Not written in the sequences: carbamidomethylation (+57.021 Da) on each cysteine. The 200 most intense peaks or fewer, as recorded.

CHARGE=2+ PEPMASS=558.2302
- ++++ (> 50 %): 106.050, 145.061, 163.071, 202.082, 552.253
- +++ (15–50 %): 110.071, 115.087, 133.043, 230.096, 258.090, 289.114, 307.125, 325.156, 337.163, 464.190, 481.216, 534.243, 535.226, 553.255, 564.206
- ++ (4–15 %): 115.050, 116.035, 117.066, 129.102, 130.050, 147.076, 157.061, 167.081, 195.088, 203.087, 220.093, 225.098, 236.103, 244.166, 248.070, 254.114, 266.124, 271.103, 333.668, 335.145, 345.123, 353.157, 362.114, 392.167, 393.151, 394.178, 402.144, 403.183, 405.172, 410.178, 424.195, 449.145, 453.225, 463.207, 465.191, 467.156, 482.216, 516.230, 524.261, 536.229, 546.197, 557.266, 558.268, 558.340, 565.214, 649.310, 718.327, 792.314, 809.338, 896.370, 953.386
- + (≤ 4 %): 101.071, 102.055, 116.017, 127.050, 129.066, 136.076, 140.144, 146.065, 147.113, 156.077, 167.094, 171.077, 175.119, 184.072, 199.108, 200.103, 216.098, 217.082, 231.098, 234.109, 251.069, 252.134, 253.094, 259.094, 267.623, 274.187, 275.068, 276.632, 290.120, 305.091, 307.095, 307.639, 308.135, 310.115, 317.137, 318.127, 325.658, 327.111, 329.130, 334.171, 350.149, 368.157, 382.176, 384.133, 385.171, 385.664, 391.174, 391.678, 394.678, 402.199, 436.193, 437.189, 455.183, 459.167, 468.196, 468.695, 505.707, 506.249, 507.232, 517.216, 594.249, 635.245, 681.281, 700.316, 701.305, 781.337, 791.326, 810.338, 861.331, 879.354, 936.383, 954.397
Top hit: QSHGAAPCSGGS
Certainty: 0.99
Calculated monoisotopic mass: 1114.4462 Da
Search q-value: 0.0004
Neutral mass: 1114.446 Da
Cleavage: one end was not made by the enzyme
Order not fixed by the main ion series: Q1-S2
Labelled peaks: [(101.071, "a1"), (106.050, "y1"), (110.071, "immonium H"), (115.050, "int. GG"), (129.066, "int. GA"), (133.043, "immonium C(cam)"), (145.061, "y2-H2O"), (146.065, "y2-H2O M+1"), (163.071, "y2"), (167.094, "int. HG-CO"), (195.088, "int. HG"), (200.103, "int. GAA"), (202.082, "y3-H2O"), (203.087, "y3-H2O M+1"), (216.098, "b2"), (220.093, "y3"), (225.098, "int. SH"), (230.096, "int. PC-CO"), (231.098, "int. PC-CO M+1"), (248.070, "int. CS"), (258.090, "int. PC"), (259.094, "int. PC M+1"), (266.124, "int. HGA"), (267.623, "b6-H2O^2"), (276.632, "b6^2"), (289.114, "y4-H2O"), (290.120, "y4-H2O M+1"), (305.091, "int. CSG"), (307.125, "y4"), (325.156, "b7^2"), (325.658, "b7^2 M+1"), (327.111, "int. PCS-H2O"), (329.130, "int. APC"), (335.145, "b3-H2O"), (337.163, "int. HGAA"), (345.123, "int. PCS"), (353.157, "b3"), (362.114, "int. CSGG"), (392.167, "b4-H2O"), (393.151, "b4-NH3"), (402.144, "int. PCSG"), (405.172, "b8^2"), (410.178, "b4"), (449.145, "y5-H2O"), (459.167, "int. PCSGG"), (463.207, "b5-H2O"), (464.190, "b5-NH3"), (465.191, "b5-NH3 M+1"), (467.156, "y5"), (468.196, "b10-H2O^2"), (481.216, "b5"), (482.216, "b5 M+1"), (505.707, "b11^2"), (524.261, "a6"), (534.243, "b6-H2O"), (535.226, "b6-NH3"), (536.229, "b6-NH3 M+1"), (546.197, "y6-H2O"), (552.253, "b6"), (553.255, "b6 M+1"), (564.206, "y6"), (565.214, "y6 M+1"), (635.245, "y7"), (649.310, "b7"), (781.337, "a8"), (791.326, "b8-H2O"), (792.314, "b8-NH3"), (809.338, "b8"), (810.338, "b8 M+1"), (896.370, "b9"), (953.386, "b10"), (954.397, "b10 M+1")]

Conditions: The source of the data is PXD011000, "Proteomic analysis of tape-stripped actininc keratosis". Sample source (organism): Homo sapiens. Experimental condition: material: skin stratum corneum (tape strip); clinical group: actinic keratosis lesion. The sample was digested using trypsin. Measured on Q Exactive (HCD).